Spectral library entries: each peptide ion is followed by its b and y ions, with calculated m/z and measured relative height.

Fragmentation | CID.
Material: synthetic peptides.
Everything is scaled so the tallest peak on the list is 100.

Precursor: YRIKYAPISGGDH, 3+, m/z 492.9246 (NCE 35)
(156.077 8) "y_1" | (271.104 1) "y_2" | (320.172 5) "b_2" | (328.125 2) "y_3" | (341.661 65) "y_7++" | (362.711 8) "b_5++" |
(377.180 8) "y_8++" | (385.147 27) "y_4" | (398.229 39) "b_6++" | (433.256 7) "b_3" | (446.756 17) "b_7++" | (458.712 1) "y_9++" |
(472.179 100) "y_5" | (503.298 23) "b_8++" | (546.814 9) "b_9++" | (561.351 20) "b_4" | (585.263 22) "y_6" | (661.349 65) "b_12++" |
(682.315 47) "y_7" | (724.414 8) "b_5" | (753.353 4) "y_8" | (795.451 64) "b_6" | (916.416 1) "y_9"

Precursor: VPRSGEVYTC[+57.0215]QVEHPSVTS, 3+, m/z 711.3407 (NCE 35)
(207.098 2) "y_2" | (444.732 1) "b_8++" | (490.251 8) "y_5" | (495.256 2) "b_9++" | (572.259 4) "y_10++" | (575.271 4) "b_10++" |
(622.782 4) "y_11++" | (626.326 2) "b_6" | (627.310 10) "y_6" | (639.301 13) "b_11++" | (688.835 25) "b_12++" | (725.394 2) "b_7" |
(753.356 22) "b_13++" | (756.352 8) "y_7" | (821.886 33) "b_14++" | (855.421 6) "y_8" | (870.412 1) "b_15++" | (888.457 4) "b_8" |
(890.396 1) "y_16++" | (913.928 9) "b_16++" | (963.462 100) "b_17++" | (983.479 2) "y_9" | (989.505 2) "b_9" | (1013.986 24) "b_18++" |
(1143.510 2) "y_10"

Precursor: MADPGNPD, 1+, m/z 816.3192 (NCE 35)
(345.140 1) "y_3" | (499.215 53) "y_5" | (586.229 100) "b_6" | (614.242 19) "y_6" | (683.282 4) "b_7"

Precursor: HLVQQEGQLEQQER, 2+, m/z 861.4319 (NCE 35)
(251.150 13) "b_2" | (304.162 5) "y_2" | (350.219 10) "b_3" | (432.220 11) "y_3" | (478.277 12) "b_4" | (560.279 33) "y_4" |
(581.796 1) "b_10++" | (606.336 14) "b_5" | (689.321 29) "y_5" | (735.378 31) "b_6" | (736.360 8) "y_12++" | (774.376 3) "b_13++" |
(792.400 9) "b_7" | (802.405 30) "y_6" | (920.458 17) "b_8" | (930.464 8) "y_7" | (987.485 74) "y_8" | (1033.542 18) "b_9" |
(1116.528 42) "y_9" | (1162.585 29) "b_10" | (1244.587 33) "y_10" | (1290.644 13) "b_11" | (1372.645 47) "y_11" | (1418.702 7) "b_12" |
(1471.714 100) "y_12" | (1547.745 13) "b_13" | (1584.798 8) "y_13"

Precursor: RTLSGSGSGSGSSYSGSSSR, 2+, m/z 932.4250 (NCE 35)
(349.183 1) "y_3" | (371.240 4) "b_3" | (436.215 3) "y_4" | (458.272 6) "b_4" | (493.237 6) "y_5" | (515.294 4) "b_5" |
(559.739 4) "y_12++" | (580.269 10) "y_6" | (602.326 7) "b_6" | (603.255 3) "y_13++" | (642.794 3) "b_14++" | (659.347 7) "b_7" |
(743.332 9) "y_7" | (746.379 13) "b_8" | (747.309 6) "y_17++" | (758.337 1) "b_17++" | (801.853 1) "b_18++" | (803.401 13) "b_9" |
(830.364 12) "y_8" | (845.369 4) "b_19++" | (854.374 3) "y_19++" | (890.433 22) "b_10" | (917.396 100) "y_9" | (947.454 9) "b_11" |
(974.417 13) "y_10" | (1034.486 13) "b_12" | (1061.449 10) "y_11" | (1118.471 15) "y_12" | (1121.518 22) "b_13" | (1205.503 12) "y_13" |
(1262.524 15) "y_14" | (1284.582 29) "b_14" | (1349.556 9) "y_15" | (1371.614 19) "b_15" | (1406.578 13) "y_16" | (1428.635 13) "b_16" |
(1493.610 12) "y_17" | (1515.667 10) "b_17" | (1602.699 9) "b_18" | (1606.694 16) "y_18" | (1689.731 21) "b_19" | (1707.742 25) "y_19"

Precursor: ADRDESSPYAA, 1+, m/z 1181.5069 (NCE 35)
(343.172 1) "b_3" | (421.208 3) "y_4" | (458.199 7) "b_4" | (587.242 11) "b_5" | (674.274 3) "b_6" | (761.306 7) "b_7" |
(858.359 2) "b_8" | (995.443 100) "y_9" | (1021.422 6) "b_9" | (1092.459 24) "b_10" | (1110.470 31) "y_10"

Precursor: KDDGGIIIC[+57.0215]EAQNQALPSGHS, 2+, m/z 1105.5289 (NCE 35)
(359.156 3) "b_3" | (387.162 1) "y_4" | (473.199 1) "b_5" | (484.215 57) "y_5" | (586.283 9) "b_6" | (597.299 11) "y_6" |
(650.814 2) "b_12++" | (668.336 9) "y_7" | (699.367 17) "b_7" | (756.349 1) "y_14++" | (796.395 5) "y_8" | (807.383 3) "b_15++" |
(812.451 22) "b_8" | (863.925 1) "b_16++" | (869.433 3) "y_16++" | (897.944 2) "y_17++" | (910.438 12) "y_9" | (912.451 1) "b_17++" |
(926.455 1) "y_18++" | (955.967 3) "b_18++" | (972.482 11) "b_9" | (983.968 3) "y_19++" | (984.478 2) "b_19++" | (1038.496 10) "y_10" |
(1041.481 17) "y_20++" | (1053.008 35) "b_20++" | (1109.533 2) "y_11" | (1172.562 7) "b_11" | (1238.576 10) "y_12" | (1300.620 9) "b_12" |
(1398.607 31) "y_13" | (1414.663 6) "b_13" | (1511.691 22) "y_14" | (1542.722 9) "b_14" | (1613.759 13) "b_15" | (1624.775 12) "y_15" |
(1726.843 100) "b_16" | (1823.896 1) "b_17" | (1851.902 11) "y_18" | (1910.928 2) "b_18" | (1967.949 3) "b_19"

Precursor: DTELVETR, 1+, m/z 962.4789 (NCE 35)
(276.167 4) "y_2" | (346.124 2) "b_3" | (459.209 5) "b_4" | (558.277 3) "b_5" | (617.362 24) "y_5" | (687.320 1) "b_6" |
(746.404 2) "y_6" | (847.452 100) "y_7"